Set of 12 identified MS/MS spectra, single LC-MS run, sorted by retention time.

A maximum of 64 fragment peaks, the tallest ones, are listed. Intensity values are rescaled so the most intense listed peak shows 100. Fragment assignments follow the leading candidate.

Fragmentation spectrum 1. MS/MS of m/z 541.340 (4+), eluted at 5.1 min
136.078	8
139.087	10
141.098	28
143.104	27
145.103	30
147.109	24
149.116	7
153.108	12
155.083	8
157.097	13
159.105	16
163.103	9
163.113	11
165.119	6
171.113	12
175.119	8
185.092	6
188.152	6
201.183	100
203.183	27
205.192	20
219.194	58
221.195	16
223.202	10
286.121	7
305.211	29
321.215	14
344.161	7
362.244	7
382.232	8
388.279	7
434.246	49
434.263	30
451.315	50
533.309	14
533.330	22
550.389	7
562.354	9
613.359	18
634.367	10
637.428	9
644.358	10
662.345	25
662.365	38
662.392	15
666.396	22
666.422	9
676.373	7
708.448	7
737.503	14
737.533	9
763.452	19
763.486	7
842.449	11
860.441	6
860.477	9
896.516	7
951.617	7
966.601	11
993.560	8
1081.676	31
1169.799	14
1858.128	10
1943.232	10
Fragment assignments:
305.211	cleaved tag
451.315	y1
550.389	y2
637.428	y3
708.448	y4
737.503	b1
763.486	b6 2+
896.516	y6
993.560	y7
1169.799	b2
Likeliest peptide: [+304.2054]-K[+304.2054]K[+304.2054]PGMASVK[+304.2054] [high, 90%]
Modified residues: an iTRAQ 8-plex tag on the N-terminus, an iTRAQ 8-plex tag on K1, an iTRAQ 8-plex tag on K2 and an iTRAQ 8-plex tag on K9
Bond coverage: 7 of 8
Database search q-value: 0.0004

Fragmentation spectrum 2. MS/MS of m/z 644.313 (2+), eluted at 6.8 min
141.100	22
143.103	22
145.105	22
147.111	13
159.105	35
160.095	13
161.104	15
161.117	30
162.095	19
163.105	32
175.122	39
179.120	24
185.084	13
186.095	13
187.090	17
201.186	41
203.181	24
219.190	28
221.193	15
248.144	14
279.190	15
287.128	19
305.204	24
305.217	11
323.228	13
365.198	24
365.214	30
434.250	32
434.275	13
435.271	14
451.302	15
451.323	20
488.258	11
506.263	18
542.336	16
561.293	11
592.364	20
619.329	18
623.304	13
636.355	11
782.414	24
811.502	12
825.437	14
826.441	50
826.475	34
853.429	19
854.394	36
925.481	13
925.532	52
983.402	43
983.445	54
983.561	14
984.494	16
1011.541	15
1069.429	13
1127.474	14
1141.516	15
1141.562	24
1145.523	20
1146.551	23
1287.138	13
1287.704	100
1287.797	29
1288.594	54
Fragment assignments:
175.122	y1
305.217	cleaved tag
434.250	b1
619.329	b3
782.414	b4
853.429	b5
854.394	y7
984.494	b6
Likeliest peptide: [+304.2054]-EANYAMER [high, 90%]
Modified residues: an iTRAQ 8-plex tag on the N-terminus
Bond coverage: 6 of 7
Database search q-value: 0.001

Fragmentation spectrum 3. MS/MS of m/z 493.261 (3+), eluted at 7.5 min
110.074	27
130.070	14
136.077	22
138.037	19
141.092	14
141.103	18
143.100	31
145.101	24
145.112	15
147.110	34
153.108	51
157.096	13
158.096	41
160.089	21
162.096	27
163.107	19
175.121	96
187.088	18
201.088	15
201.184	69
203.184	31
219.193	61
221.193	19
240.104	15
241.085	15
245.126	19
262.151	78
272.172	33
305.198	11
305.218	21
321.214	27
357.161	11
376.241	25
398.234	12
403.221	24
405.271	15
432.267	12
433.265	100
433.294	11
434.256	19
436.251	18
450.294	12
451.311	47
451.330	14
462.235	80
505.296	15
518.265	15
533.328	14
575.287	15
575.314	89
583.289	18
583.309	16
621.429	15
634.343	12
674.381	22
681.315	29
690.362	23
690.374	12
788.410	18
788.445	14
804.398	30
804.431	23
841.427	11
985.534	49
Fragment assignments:
175.121	y1
245.126	y2-NH3
262.151	y2
405.271	a1
433.265	b1
462.235	y4
533.328	a2
575.314	y5
674.381	y6
690.374	b3
804.431	b4
Likeliest peptide: [+304.2054]-QQENVLAESR [very high, 99%]
Modified residues: an iTRAQ 8-plex tag on the N-terminus
Bond coverage: 7 of 9
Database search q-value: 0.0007

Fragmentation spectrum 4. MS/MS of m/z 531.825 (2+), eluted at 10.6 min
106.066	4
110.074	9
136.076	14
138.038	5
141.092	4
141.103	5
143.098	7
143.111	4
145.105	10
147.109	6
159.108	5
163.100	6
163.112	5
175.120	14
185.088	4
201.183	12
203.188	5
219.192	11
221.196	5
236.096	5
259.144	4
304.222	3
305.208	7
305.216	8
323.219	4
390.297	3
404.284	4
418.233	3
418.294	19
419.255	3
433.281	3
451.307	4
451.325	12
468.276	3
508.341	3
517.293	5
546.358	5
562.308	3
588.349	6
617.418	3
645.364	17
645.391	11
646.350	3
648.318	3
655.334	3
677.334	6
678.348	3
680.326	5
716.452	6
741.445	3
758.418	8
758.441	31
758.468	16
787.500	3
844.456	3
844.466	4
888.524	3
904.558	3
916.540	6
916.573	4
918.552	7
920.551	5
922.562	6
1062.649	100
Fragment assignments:
175.120	y1
259.144	y2-NH3
390.297	a1
418.233	y4
418.294	b1
546.358	b3
588.349	y6
645.364	y7
716.452	b5
787.500	b6
1062.649	prec
Likeliest peptide: [+304.2054]-IGAVAATR [very high, 99%]
Modified residues: an iTRAQ 8-plex tag on the N-terminus
Bond coverage: 7 of 7
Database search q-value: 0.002

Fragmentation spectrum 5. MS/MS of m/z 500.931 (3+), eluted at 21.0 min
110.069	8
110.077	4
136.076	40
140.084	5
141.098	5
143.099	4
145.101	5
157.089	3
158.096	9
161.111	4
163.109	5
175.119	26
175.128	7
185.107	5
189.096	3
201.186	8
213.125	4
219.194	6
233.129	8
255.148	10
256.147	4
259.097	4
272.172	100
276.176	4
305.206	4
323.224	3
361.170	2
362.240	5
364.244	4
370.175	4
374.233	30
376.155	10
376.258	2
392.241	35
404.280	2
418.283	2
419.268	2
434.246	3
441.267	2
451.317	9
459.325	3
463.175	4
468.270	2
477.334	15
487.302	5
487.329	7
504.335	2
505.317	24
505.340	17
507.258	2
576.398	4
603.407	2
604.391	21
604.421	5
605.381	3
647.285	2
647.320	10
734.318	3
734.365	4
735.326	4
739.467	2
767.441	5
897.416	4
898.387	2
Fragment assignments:
136.076	imm. Y
175.119	y1
255.148	y2-NH3
272.172	y2
364.244	a1
370.175	y3-NH3
392.241	b1
477.334	a2
576.398	a3
604.391	b3
647.320	y5
897.416	y7
Likeliest peptide: [+304.2054]-SLVYSPYDPR [high, 95%]
Modified residues: an iTRAQ 8-plex tag on the N-terminus
Bond coverage: 5 of 9
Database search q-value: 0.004

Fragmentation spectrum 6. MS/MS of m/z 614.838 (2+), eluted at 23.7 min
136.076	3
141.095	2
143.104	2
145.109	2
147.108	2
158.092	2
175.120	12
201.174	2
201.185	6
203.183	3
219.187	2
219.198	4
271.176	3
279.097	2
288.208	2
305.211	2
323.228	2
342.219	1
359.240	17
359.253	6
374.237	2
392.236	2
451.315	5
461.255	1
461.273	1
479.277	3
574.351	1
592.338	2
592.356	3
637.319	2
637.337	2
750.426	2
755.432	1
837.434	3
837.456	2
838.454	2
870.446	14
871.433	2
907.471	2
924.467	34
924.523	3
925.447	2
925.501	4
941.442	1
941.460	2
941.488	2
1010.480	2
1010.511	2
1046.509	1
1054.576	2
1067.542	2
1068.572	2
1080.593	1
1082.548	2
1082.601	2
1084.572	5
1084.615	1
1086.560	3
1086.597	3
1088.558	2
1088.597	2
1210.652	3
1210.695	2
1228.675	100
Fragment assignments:
136.076	imm. Y
158.092	y1-NH3
175.120	y1
271.176	y2-NH3
288.208	y2
342.219	y3-NH3
359.240	y3
461.273	b2-H2O
479.277	b2
574.351	b3-H2O
592.356	b3
637.337	y5
750.426	y6
755.432	b4
837.456	y7
870.446	b5
941.488	b6
1054.576	b7
Likeliest peptide: [+304.2054]-SSLYDALR [very high, 99%]
Modified residues: an iTRAQ 8-plex tag on the N-terminus
Bond coverage: 7 of 7
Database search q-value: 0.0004

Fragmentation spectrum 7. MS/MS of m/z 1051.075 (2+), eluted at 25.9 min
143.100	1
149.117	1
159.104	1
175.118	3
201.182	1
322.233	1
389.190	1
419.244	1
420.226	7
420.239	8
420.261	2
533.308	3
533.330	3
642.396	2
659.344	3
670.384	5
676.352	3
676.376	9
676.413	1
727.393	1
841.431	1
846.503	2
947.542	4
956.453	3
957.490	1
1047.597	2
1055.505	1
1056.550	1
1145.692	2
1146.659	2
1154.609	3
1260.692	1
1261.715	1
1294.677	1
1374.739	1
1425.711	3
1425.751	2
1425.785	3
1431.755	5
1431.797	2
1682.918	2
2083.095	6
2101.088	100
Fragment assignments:
175.118	y1
420.239	b1
533.330	b2
642.396	a3
659.344	y5-NH3
670.384	b3
676.376	y5
727.393	b4
841.431	b5
947.542	y8
1154.609	b8
1260.692	y11
1294.677	b10-H2O
1374.739	y12
1425.751	b11
1431.755	y13
Likeliest peptide: [+304.2054]-DIHGNDVVTGIPYQIR [very high, 99%]
Modified residues: an iTRAQ 8-plex tag on the N-terminus
Bond coverage: 8 of 15
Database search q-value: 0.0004

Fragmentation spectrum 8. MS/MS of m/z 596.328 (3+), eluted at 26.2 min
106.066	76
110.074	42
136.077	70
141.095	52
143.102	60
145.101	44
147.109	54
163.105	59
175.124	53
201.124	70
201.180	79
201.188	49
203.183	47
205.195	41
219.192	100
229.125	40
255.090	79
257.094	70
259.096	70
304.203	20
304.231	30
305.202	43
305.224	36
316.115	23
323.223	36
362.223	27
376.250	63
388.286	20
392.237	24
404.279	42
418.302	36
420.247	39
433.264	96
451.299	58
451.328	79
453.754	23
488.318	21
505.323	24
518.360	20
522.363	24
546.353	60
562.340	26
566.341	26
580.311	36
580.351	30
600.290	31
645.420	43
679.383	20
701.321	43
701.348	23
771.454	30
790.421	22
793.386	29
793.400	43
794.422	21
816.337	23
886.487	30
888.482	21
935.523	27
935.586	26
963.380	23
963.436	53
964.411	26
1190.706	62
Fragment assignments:
376.250	b1
433.264	b2
566.341	y2
580.311	b3
679.383	b4
888.482	b6-H2O
Likeliest peptide: [+304.2054]-AGM[+15.9949]VNLALMDK[+304.2054] [high, 90%]
Modified residues: an iTRAQ 8-plex tag on the N-terminus, oxidation on M3 and an iTRAQ 8-plex tag on K11
Bond coverage: 5 of 10
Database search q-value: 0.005

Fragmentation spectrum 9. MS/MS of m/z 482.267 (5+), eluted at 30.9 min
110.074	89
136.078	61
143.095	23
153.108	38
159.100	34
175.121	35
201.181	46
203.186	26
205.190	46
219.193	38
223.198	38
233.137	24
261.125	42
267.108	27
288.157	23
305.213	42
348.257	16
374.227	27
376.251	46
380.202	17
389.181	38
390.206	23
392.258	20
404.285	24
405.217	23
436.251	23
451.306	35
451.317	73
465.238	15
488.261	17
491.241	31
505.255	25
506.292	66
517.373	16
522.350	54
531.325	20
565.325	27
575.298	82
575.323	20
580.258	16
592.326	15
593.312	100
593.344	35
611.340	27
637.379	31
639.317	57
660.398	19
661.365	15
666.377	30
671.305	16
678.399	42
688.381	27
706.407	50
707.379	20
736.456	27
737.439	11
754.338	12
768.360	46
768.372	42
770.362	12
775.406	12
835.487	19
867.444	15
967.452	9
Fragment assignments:
110.074	imm. H
136.078	imm. Y
305.213	cleaved tag
389.181	int PYQ
451.317	y1
506.292	b2
522.350	y2
565.325	a3
575.298	b3-H2O
593.312	b3
637.379	y3
688.381	b4-H2O
706.407	b4
736.456	y4
Likeliest peptide: [+304.2054]-SNSLVPYQLHEVVDAK[+304.2054] [high, 90%]
Modified residues: an iTRAQ 8-plex tag on the N-terminus and an iTRAQ 8-plex tag on K16
Bond coverage: 7 of 15
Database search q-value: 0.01

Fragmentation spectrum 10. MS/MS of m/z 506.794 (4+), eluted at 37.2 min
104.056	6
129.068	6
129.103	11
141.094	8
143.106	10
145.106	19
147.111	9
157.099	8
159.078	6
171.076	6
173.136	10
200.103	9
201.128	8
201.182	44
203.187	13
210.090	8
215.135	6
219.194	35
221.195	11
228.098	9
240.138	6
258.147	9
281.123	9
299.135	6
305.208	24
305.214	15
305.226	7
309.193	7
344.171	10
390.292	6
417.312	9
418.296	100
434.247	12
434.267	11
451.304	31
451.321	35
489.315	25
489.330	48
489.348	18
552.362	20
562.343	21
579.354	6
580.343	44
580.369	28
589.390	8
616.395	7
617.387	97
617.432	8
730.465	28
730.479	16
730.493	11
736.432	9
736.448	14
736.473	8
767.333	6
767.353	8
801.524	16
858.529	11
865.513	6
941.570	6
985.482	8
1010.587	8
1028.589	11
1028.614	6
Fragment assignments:
305.214	cleaved tag
418.296	b1
451.321	y1
489.330	b2
562.343	y2-H2O
580.369	y2
589.390	a3
617.387	b3
730.479	b4
736.448	y4
801.524	b5
858.529	b6
941.570	b7-H2O
1028.614	b8-H2O
Likeliest peptide: [+304.2054]-LAQLAGTSIEGVEK[+304.2054] [very high, 99%]
Modified residues: an iTRAQ 8-plex tag on the N-terminus and an iTRAQ 8-plex tag on K14
Bond coverage: 9 of 13
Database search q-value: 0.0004

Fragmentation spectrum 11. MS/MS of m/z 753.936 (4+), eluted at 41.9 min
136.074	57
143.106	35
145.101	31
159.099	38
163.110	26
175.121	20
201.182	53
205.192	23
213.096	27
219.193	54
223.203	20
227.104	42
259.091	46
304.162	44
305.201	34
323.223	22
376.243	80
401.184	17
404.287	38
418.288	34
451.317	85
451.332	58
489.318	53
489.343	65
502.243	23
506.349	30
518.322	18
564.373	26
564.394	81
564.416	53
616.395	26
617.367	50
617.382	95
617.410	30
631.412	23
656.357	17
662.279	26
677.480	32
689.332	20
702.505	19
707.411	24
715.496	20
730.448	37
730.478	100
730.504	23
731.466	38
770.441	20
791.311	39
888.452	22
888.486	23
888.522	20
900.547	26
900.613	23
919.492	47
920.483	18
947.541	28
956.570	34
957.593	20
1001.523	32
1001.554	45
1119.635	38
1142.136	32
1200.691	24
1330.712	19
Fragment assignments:
136.074	imm. Y
376.243	b1
451.317	y1
489.343	b2
564.394	y2
617.382	b3
730.478	b4
947.541	y11 2+
956.570	b6
1001.554	int PDK[+304.2054]NEL
1119.635	b7
1142.136	y14 2+
Likeliest peptide: [+304.2054]-ALQLPEYPDK[+304.2054]NELETVLK[+304.2054] [high, 90%]
Modified residues: an iTRAQ 8-plex tag on the N-terminus, an iTRAQ 8-plex tag on K10 and an iTRAQ 8-plex tag on K18
Bond coverage: 8 of 17
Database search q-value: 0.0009

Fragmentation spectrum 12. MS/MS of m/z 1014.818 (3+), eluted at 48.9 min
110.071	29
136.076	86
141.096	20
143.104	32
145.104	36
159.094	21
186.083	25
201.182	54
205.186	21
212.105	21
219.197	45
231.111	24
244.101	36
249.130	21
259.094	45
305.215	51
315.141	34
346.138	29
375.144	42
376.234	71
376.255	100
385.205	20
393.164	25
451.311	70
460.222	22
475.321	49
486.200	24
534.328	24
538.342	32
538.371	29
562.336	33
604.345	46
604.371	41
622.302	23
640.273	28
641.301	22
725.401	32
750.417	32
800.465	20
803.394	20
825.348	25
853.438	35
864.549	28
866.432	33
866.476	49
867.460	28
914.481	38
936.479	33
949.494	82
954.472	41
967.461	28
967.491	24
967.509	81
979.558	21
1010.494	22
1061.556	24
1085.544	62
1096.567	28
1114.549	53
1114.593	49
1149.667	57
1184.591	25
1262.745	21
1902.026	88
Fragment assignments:
136.076	imm. Y
159.094	imm. W
376.255	b1
451.311	y1
460.222	int QTMV
534.328	a2
538.342	y2
562.336	b2
725.401	b3
853.438	b4
914.481	y5
936.479	b5-H2O
1061.556	y6
1085.544	b6
1184.591	b7
Likeliest peptide: [+304.2054]-AWYQTMVSDSDYTEFDNFSK[+304.2054] [very high, 99%]
Modified residues: an iTRAQ 8-plex tag on the N-terminus and an iTRAQ 8-plex tag on K20
Bond coverage: 10 of 19
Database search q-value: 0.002

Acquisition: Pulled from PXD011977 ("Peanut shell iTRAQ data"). organism=Arachis hypogaea. Conditions of this sample: run type: fraction series; material: shell; extract: high-pH reversed-phase peptide fraction; itraq channels: mixed treatment conditions. The protein sample was treated with trypsin for digestion. MS/MS acquired on TripleTOF 5600.